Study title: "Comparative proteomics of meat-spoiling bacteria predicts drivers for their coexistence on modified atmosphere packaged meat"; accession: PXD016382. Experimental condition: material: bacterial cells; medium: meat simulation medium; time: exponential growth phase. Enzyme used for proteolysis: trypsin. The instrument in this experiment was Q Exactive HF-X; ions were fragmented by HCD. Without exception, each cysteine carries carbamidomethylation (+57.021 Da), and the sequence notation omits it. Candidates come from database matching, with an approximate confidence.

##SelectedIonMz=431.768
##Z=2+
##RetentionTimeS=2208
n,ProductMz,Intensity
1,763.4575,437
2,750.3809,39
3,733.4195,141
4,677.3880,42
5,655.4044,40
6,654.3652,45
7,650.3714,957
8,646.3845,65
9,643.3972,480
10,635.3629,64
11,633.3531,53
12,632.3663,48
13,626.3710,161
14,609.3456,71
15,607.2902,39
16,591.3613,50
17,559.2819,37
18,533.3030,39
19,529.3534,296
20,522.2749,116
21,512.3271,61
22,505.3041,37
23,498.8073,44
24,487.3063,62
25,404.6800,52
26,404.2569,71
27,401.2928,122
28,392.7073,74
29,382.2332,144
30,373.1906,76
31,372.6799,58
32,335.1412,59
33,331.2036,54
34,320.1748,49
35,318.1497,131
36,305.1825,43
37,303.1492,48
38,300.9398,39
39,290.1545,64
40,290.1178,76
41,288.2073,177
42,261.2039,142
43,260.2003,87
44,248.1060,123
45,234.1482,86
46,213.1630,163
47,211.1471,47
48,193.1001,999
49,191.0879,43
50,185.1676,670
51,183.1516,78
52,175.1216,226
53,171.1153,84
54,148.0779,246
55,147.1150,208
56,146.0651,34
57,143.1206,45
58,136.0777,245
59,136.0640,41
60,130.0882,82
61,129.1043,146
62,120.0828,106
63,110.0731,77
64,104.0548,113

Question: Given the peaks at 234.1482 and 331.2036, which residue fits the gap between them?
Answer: The gap equals 97.0554 and corresponds to proline (P), which has a residue mass of 97.0528.

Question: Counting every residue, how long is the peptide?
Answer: It has 7 residues.

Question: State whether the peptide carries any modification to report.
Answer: No, nothing to report.

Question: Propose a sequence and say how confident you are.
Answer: VLYRPSK
P(correct): 99%
Close rivals: n/a

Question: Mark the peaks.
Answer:
* 129.10 = y1-H2O
* 130.09 = y1-NH3
* 136.08 = Imm-Y
* 147.12 = y1
* 185.17 = a2
* 213.16 = b2
* 234.15 = y2
* 331.20 = y3
* 382.23 = y6++
* 487.31 = y4
* 632.37 = y5-H2O
* 650.37 = y5
* 763.46 = y6